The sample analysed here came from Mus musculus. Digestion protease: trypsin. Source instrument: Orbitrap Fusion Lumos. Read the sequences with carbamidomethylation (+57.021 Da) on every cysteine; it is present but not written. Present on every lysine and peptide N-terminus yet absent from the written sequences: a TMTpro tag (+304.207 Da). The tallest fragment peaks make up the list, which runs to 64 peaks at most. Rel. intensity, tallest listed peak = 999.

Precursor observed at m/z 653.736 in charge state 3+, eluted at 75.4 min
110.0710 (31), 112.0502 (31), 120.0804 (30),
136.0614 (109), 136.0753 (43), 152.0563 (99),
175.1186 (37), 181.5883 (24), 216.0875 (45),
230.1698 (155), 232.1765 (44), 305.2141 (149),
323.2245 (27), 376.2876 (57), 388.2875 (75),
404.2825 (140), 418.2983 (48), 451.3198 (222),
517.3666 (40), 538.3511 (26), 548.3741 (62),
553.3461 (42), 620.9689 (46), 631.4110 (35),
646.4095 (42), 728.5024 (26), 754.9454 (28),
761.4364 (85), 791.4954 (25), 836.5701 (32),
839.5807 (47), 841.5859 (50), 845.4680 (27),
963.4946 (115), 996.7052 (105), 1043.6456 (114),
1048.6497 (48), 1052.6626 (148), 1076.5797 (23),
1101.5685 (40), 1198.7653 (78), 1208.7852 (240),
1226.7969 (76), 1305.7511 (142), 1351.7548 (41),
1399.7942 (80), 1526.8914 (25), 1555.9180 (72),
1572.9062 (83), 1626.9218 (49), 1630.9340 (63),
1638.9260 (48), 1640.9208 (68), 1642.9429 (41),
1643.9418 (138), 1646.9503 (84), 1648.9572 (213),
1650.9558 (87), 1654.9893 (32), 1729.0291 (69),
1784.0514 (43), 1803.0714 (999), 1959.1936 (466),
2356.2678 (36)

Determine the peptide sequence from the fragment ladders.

The precursor's neutral mass is 1958.186 Da, given m/z 653.736 and charge 3+.

y series (read from the C-terminus; start 19.018, water plus a proton):
y1 451.3198: +432.3020 = K(+304.21)
y3 996.7052: +545.3854 = perhaps K(+304.21) + L/I (order unknown)
y5 1198.7653: +202.0601 = perhaps A + M, or D + S (order unknown)
y ion 1555.9180: +357.1527 = an unassigned stretch
Beyond the last y ion, up to the whole peptide (MH+): 403.28 = V with the terminal +304.21

b ions in order from the N-terminus, measured from a proton (1.007):
b1 404.2825: +403.2752 = V with the terminal +304.21
b2 517.3666: +113.0841 = L/I
b3 646.4095: +129.0429 = E
b4 761.4364: +115.0269 = D
b6 963.4946: +202.0582 = perhaps A + M, or D + S (order unknown)
b7 1076.5797: +113.0851 = L/I
Delta (MH+ - H2O - last b): 864.60 = a mass that would fit K(+304.21) + K(+304.21)

The complement of y 451.3198 lies 432.30 from b 1076.5797: K(+304.21)

So far the sequence reads VLED[gap 202.0582]LKK, with masses in place of the unread parts. I and L are not distinguished.

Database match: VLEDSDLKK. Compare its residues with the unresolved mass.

SD accounts for the 202.0582 gap (calc. 202.059).
Total: 1958.187 Da calculated, 1958.186 Da from the precursor.

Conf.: confident, 99%
Labelled peaks: [(451.3198, "y_1"), (996.7052, "y_3"), (1198.7653, "y_5"), (1555.9180, "y_8"), (404.2825, "b_1"), (517.3666, "b_2"), (646.4095, "b_3"), (761.4364, "b_4"), (963.4946, "b_6"), (1076.5797, "b_7"), (754.9454, "b_8^2"), (376.2876, "a_1"), (1959.1936, "precursor"), (305.2141, "intact tag")]